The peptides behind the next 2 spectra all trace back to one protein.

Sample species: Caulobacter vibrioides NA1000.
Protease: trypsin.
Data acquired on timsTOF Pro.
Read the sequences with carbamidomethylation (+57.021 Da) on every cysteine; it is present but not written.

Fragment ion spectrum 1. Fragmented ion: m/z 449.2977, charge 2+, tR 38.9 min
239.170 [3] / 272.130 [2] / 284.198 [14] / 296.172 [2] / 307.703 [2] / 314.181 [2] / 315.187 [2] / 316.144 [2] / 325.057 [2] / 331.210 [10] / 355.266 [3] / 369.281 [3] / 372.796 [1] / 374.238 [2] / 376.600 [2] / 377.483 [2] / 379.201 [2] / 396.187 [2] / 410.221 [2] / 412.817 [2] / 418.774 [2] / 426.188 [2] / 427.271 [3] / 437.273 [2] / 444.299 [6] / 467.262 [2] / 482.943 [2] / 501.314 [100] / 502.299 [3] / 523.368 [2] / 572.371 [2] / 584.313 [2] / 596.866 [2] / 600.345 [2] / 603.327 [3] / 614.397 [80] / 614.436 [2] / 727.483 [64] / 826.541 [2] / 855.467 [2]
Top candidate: AVLIGLVGR (confidence 99%)
What each peak is:
b3: 284.198
y6^2+: 307.703
y3-NH3: 314.181
y3: 331.210
y4-NH3: 427.271
y4: 444.299
y5: 501.314
y6: 614.397
y7: 727.483
y8: 826.541

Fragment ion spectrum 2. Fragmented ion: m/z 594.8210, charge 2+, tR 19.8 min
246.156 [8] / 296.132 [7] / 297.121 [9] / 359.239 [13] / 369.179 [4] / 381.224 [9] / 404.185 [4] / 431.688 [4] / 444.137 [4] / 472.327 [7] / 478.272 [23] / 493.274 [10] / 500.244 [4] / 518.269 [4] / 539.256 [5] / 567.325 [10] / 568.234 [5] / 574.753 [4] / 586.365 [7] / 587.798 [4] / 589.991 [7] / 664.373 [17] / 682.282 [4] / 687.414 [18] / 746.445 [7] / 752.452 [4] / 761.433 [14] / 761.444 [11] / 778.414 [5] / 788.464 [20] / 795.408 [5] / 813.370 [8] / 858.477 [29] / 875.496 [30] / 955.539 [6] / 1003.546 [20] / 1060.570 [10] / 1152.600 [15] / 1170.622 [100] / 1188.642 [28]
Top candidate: QGQSTTNLIAR (confidence 99%)
What each peak is:
y2: 246.156
b3-H2O: 296.132
b3-NH3: 297.121
y3: 359.239
y4: 472.327
y9-H2O^2+: 493.274
y5: 586.365
y6: 687.414
y7: 788.464
b8-NH3: 813.370
y8-NH3: 858.477
y8: 875.496
y9: 1003.546
y10: 1060.570
Probably co-isolated: YAPPPPPPPTR, 2+, precursor 595.32. Ions: y5 567.325, y6 664.373, y7 761.433, y9 955.539

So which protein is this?
Bifunctional protein HldE (hldE, Q9A2C5).

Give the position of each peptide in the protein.
AVLIGLVGR (71-79), QGQSTTNLIAR (470-480).

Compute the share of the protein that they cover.
Out of 483 residues, 20; that is 4%.